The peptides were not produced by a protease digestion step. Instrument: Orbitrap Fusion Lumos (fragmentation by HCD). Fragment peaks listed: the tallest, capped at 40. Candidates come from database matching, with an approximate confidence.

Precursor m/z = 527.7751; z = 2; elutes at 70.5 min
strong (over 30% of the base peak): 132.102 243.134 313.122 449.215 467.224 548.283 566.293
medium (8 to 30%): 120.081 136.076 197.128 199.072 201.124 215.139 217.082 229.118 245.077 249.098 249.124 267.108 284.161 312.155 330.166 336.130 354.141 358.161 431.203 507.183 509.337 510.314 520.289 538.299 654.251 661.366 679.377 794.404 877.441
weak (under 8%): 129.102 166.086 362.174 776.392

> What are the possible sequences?
IDHTVLDEL (99%)

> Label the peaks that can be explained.
132.10  y1
229.12  b2
467.22  b4
566.29  b5
679.38  b6
794.40  b7
243.13  y2-H2O
358.16  y3-H2O
449.22  b4-H2O
548.28  b5-H2O
661.37  b6-H2O
776.39  b7-H2O
201.12  a2
538.30  a5
217.08  internal DE-CO
245.08  internal DE
336.13  internal DHT-H2O
354.14  internal DHT

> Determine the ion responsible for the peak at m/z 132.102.
m/z 132.102 = y1; the last residue (L), charge 1+.

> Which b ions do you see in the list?
b2, b4, b5, b6 and b7.

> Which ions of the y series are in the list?
y1.